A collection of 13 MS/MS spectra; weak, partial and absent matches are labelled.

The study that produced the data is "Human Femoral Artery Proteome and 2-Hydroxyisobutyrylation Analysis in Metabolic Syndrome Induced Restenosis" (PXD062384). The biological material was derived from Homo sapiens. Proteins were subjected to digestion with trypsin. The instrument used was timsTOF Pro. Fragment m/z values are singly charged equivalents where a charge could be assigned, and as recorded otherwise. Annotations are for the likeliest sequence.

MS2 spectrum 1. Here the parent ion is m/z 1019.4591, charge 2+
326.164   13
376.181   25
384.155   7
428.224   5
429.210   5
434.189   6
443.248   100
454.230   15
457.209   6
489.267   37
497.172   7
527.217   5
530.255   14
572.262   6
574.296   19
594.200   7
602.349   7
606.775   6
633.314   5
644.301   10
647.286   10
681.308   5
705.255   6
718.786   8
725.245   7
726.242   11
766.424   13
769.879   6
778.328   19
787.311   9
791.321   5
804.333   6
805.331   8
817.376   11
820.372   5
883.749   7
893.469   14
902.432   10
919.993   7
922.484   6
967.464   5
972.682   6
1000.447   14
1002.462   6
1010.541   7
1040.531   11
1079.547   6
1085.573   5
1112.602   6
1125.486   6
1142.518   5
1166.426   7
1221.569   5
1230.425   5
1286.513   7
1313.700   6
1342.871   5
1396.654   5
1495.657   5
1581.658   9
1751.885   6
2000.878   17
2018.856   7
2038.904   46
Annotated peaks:
y3 +DNK: 376.181
y4 +I: 489.267
y5 +I: 602.349
y7 +QY: 893.469
y8 +F: 1040.531
b6: 594.200
b7 +M: 725.245
y16-NH3++: 902.432
ID: GC[+57.0215]N[+0.9840]GGFMTTAFQYIIDNK (leaning, 75%)

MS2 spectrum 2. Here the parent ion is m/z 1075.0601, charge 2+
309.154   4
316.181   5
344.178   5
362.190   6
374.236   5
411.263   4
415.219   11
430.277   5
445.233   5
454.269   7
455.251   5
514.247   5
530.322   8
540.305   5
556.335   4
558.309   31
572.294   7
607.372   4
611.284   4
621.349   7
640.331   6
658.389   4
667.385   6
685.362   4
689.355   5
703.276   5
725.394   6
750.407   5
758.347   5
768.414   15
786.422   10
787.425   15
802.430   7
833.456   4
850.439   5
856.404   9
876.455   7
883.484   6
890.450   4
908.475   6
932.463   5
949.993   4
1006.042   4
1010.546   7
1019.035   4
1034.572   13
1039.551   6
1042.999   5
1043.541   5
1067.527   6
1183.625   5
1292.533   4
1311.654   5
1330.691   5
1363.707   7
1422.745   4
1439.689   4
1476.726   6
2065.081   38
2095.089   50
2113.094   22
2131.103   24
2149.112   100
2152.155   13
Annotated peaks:
y4: 607.372
y6 +EN: 850.439
y11: 1363.707
b3 +TIT: 316.181
b5 +LE: 558.309
b7 +VE: 786.422
b8 +P: 883.484
y15-H2O++: 908.475
b4-H2O: 411.263
b5-H2O: 540.305
b7-H2O: 768.414
b10-H2O: 1067.527
precursor: 2149.112
ID: TITLEVEPSDTIENVK[+162.0528]AK (doubtful, 25%); alternatively TITLEVEPSDTIENVKAK[+162.0528] (doubtful, 10%)
Too few site-determining ions to place the modification firmly.

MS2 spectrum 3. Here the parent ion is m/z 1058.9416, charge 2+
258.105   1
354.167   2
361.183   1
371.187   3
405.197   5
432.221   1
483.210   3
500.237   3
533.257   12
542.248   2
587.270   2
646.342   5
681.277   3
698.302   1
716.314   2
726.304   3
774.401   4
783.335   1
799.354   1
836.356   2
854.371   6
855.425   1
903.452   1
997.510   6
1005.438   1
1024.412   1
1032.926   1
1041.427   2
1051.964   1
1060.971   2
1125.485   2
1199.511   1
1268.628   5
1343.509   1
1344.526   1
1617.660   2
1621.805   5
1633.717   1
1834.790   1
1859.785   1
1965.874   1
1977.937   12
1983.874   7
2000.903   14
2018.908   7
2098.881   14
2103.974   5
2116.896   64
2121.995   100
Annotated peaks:
y3 +EEK: 405.197
y4 +Q: 533.257
y5 +I: 646.342
y6 +Q: 774.401
y7 +E: 903.452
y13: 1617.660
y15 +IE: 1859.785
b2 +QE: 258.105
b3 +I: 371.187
b4 +E: 500.237
b5 +S: 587.270
b6 +E: 716.314
b11: 1343.509
b3-NH3: 354.167
b4-NH3: 483.210
b6-H2O: 698.302
b7-H2O: 799.354
precursor: 2116.896
ID: QEIESETTS[+79.9663]EEQIQEEK (tentative, 40%); alternatively QEIESET[+79.9663]TSEEQIQEEK (doubtful, 30%); alternatively QEIESETT[+79.9663]SEEQIQEEK (doubtful, 25%)
Too few site-determining ions to place the modification firmly.

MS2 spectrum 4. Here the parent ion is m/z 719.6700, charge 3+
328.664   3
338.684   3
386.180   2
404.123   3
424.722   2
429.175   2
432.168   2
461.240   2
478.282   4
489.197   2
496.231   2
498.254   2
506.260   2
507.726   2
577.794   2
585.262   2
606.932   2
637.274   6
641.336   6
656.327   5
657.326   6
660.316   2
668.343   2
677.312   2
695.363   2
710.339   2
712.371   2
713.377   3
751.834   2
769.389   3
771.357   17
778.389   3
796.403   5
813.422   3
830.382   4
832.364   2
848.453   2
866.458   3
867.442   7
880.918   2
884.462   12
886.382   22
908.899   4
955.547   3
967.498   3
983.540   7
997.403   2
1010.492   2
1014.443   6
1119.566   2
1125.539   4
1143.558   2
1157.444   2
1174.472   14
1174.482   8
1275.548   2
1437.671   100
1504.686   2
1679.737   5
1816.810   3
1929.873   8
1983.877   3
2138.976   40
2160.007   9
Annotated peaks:
y3 +WHR: 498.254
y5 +GT: 656.327
y5++: 328.664
y6 +D: 771.357
y6++: 386.180
y7 +D: 886.382
y8 +Q: 1014.443
y8++: 507.726
y9 +C[+57.0215]: 1174.472
y10++ +V: 637.274
y14: 1679.737
y15 +H: 1816.810
y15++: 908.899
y16 +L: 1929.873
b4: 478.282
b6 +SF: 712.371
b7 +T: 813.422
b8 +A: 884.462
b9 +V: 983.540
b10 +C[+57.0215]: 1143.558
b15++: 830.382
y8-NH3: 997.403
y9-NH3: 1157.444
b6-NH3: 695.363
b7-NH3: 796.403
b8-H2O: 866.458
b8-NH3: 867.442
b10-H2O: 1125.539
int C[+57.0215]QD: 404.123
ID: QVLHSFTAVC[+57.0215]QDDGTWHR (confident, 99%)
Mods: carbamidomethylation on C10 | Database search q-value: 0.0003 | Specificity: one end was not made by the enzyme

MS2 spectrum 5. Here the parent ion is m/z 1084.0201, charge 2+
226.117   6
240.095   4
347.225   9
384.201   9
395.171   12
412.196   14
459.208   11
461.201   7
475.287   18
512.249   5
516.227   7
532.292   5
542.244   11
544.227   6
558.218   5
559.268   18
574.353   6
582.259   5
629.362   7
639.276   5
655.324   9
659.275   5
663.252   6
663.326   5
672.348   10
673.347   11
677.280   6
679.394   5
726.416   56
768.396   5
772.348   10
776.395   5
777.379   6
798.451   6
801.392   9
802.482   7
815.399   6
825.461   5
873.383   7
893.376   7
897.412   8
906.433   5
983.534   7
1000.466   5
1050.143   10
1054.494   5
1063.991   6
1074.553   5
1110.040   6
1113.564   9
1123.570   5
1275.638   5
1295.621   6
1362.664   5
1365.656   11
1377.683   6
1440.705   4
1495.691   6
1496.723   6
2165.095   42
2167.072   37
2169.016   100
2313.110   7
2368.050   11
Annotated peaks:
y3 +TVK: 347.225
y4 +Q: 475.287
y5 +V: 574.353
y9: 1123.570
y12 +ENE: 1495.691
b2 +[+26.0157]-QA: 226.117
b3 +W: 412.196
b4 +F: 559.268
b5 +I: 672.348
b6 +E: 801.392
b3-NH3: 395.171
b4-NH3: 542.244
b5-NH3: 655.324
b7-H2O: 897.412
a3: 384.201
ID: [+26.0157]-QAWFIENEEQEYVQTVK (fairly confident, 85%)
Mods: an acetaldehyde adduct on the N-terminus | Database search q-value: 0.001

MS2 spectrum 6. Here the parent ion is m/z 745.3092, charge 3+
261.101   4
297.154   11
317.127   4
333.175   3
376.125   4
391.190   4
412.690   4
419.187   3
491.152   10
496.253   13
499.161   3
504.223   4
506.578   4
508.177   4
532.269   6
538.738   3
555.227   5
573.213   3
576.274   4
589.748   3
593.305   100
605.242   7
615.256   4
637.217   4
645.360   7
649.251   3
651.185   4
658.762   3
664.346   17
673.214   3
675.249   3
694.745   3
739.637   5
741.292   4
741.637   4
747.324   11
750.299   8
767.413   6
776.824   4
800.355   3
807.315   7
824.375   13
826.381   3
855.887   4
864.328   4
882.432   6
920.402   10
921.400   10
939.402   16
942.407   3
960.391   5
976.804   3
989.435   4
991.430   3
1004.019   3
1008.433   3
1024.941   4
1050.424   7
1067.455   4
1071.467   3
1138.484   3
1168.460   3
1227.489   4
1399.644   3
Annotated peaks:
y4: 496.253
y5 +P: 593.305
y5++: 297.154
y6 +A: 664.346
y7 +C[+57.0215]: 824.375
y7++: 412.690
y8 +D: 939.402
y9 +Q: 1067.455
y10 +C[+57.0215]: 1227.489
b5: 637.217
b6 +I: 750.299
b7 +G: 807.315
b8 +L: 920.402
y5-NH3: 576.274
y8-H2O: 921.400
y9-NH3: 1050.424
y10-H2O++: 605.242
y11-NH3++: 649.251
b9-H2O: 989.435
precursor-NH3+++: 739.637
int SC[+57.0215]QD: 491.152
ID: C[+119.0041]PPGYIGLSC[+57.0215]QDC[+57.0215]APGYTR (leaning, 80%)

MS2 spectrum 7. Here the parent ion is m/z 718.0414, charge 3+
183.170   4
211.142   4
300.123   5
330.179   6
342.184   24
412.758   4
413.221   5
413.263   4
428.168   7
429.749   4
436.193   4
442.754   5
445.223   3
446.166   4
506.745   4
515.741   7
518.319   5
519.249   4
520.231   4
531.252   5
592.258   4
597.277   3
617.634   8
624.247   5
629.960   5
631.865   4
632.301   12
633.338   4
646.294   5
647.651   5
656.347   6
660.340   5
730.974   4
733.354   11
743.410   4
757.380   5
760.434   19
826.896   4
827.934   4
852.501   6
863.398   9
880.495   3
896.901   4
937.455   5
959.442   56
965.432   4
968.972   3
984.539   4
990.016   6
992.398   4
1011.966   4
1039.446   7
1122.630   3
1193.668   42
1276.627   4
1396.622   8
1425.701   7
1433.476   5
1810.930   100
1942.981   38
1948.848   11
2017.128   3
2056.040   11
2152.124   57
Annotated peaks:
y5: 531.252
y6 +T: 632.301
y7 +T: 733.354
y9 +PE: 959.442
y10++ +A: 515.741
y17: 1810.930
b2 +PL: 211.142
b3 +M: 342.184
b10: 1122.630
b11 +A: 1193.668
y10-H2O++: 506.745
ID: PLMPPTKPFLAPETTSPGDR (fairly confident, 90%)
Mods: none | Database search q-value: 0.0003

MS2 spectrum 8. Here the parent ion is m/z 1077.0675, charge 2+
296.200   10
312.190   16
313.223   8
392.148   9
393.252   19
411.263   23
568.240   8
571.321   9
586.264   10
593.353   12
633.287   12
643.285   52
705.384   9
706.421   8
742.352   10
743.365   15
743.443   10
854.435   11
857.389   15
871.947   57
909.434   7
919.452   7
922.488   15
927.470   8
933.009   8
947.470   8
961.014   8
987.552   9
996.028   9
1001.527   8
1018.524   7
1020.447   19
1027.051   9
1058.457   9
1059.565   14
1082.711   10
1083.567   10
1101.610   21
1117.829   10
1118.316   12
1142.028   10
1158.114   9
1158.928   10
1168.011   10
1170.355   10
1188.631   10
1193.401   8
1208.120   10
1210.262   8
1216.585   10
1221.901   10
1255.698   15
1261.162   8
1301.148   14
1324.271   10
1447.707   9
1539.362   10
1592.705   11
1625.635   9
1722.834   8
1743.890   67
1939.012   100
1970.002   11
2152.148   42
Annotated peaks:
y5: 586.264
y6 +G: 643.285
y7 +V: 742.352
y8 +D: 857.389
y9 +Y: 1020.447
y13: 1447.707
y16++ +PVV: 871.947
y18 +PV: 1939.012
b3 +TLP: 312.190
b4 +V: 411.263
y18-H2O++: 961.014
b4-H2O: 393.252
int VPV: 296.200
ID: TLPVPVVSLNIYDVGPTTMH (fairly confident, 90%)
Mods: none | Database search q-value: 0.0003 | Specificity: one end was not made by the enzyme

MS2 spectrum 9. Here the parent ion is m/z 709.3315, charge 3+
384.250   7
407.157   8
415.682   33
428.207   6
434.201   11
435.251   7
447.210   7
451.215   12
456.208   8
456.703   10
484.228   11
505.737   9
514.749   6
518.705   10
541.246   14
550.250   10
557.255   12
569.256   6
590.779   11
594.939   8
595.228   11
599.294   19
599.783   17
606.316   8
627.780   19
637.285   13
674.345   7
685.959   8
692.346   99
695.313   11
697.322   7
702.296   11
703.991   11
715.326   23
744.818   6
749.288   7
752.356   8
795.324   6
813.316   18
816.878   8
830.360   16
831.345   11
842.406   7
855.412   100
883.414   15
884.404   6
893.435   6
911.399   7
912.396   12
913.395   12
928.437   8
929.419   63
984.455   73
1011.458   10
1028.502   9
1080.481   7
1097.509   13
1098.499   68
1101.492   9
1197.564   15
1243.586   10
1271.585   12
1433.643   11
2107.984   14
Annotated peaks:
y6: 692.346
y7 +Y: 855.412
y7++: 428.207
y8 +E: 984.455
y9 +N: 1098.499
y10 +V: 1197.564
y10++: 599.294
b6: 715.326
b7 +N[+0.9840]: 830.360
b7++: 415.682
b8 +V: 929.419
b9 +V: 1028.502
b9++: 514.749
b11 +NE: 1271.585
y6-H2O: 674.345
y9-H2O: 1080.481
y9-NH3++: 541.246
y10-NH3++: 590.779
b5-NH3: 569.256
b6-H2O: 697.322
b7-NH3: 813.316
b8-H2O: 911.399
b8-NH3: 912.396
b8-H2O++: 456.208
b8-NH3++: 456.703
b9-NH3: 1011.458
b9-H2O++: 505.737
b11-NH3++: 627.780
a11: 1243.586
int NEY: 407.157
b8-NH3 isotope: 913.395
ID: QVKDN[+0.9840]EN[+0.9840]VVNEYSSELEK (fairly confident, 85%)
Mods: deamidation on N5 and deamidation on N7

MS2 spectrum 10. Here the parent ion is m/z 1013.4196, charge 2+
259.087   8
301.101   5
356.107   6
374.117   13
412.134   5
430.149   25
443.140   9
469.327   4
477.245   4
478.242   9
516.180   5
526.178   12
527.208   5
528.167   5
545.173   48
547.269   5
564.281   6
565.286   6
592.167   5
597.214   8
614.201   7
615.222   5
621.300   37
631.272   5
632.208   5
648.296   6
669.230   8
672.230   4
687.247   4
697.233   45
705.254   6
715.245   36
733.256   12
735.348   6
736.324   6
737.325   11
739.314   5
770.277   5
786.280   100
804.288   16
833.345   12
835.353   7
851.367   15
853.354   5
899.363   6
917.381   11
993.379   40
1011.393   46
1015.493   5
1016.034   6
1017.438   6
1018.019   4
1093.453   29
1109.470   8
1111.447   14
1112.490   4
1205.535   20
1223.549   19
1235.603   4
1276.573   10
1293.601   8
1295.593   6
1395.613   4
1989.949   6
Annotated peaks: no ion series assigned
ID: unidentified

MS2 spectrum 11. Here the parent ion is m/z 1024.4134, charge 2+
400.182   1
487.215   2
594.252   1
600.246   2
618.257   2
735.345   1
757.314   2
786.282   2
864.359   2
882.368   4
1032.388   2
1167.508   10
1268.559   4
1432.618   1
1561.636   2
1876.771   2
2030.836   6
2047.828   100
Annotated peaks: no ion series assigned
ID: unidentified

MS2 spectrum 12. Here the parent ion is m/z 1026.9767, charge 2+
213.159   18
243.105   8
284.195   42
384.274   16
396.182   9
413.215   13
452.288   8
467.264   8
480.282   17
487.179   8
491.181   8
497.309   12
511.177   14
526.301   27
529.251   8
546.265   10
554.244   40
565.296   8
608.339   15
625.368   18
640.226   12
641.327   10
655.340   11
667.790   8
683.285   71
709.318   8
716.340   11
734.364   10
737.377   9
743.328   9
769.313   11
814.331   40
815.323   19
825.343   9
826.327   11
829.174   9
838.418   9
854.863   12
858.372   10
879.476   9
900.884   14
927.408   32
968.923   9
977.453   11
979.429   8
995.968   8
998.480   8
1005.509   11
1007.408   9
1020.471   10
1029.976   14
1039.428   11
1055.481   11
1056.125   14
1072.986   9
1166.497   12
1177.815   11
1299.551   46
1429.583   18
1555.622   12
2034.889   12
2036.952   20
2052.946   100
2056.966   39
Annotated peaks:
y4: 554.244
y5 +E: 683.285
y6 +M: 814.331
y7 +L: 927.408
y8 +Q: 1055.481
y10 +N[+0.9840]E: 1299.551
y16++: 977.453
b2 +VL: 213.159
b3 +A: 284.195
b5 +VN: 497.309
b6 +Q: 625.368
b9 +EN[+0.9840]E: 998.480
y9-H2O: 1166.497
y16-NH3++: 968.923
b5-NH3: 480.282
b6-NH3: 608.339
b7-NH3: 737.377
precursor: 2052.946
int AVNQ: 413.215
int NQEN[+0.9840]: 487.179
ID: VLAVNQEN[+0.9840]EQLMEDYEK (confident, 98%)
Mods: deamidation on N8 | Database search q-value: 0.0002

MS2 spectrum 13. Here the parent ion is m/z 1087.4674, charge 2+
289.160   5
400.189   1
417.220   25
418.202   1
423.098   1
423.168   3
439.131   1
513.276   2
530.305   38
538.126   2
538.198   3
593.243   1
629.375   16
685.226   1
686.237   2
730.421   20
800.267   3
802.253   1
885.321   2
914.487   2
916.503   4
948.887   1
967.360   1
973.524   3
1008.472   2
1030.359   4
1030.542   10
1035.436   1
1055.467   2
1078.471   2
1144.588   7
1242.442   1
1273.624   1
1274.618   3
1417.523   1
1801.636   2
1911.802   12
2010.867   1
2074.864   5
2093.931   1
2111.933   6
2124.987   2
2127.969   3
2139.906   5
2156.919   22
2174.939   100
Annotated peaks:
y2 +NR: 289.160
y3 +Q: 417.220
y4 +I: 530.305
y5 +V: 629.375
y6 +T: 730.421
y7 +W: 916.503
y8 +G: 973.524
y9 +G: 1030.542
y10 +N: 1144.588
y11 +E: 1273.624
y16: 1911.802
y17 +Y: 2074.864
b3 +VYC[+57.0215]: 423.168
b4 +D: 538.198
b5 +M[+15.9949]: 685.226
b6 +N[+0.9840]: 800.267
b8 +TE: 1030.359
y4-NH3: 513.276
y17-CH4SO: 2010.867
precursor-CH4SO++: 1055.467
precursor-H2O++: 1078.471
int C[+57.0215]DM[+15.9949]: 423.098
int YC[+57.0215]D: 439.131
int C[+57.0215]DM[+15.9949]N[+0.9840]: 538.126
ID: VYC[+57.0215]DM[+15.9949]N[+0.9840]TENGGWTVIQNR (confident, 98%)
Mods: carbamidomethylation on C3, oxidation on M5 and deamidation on N6 | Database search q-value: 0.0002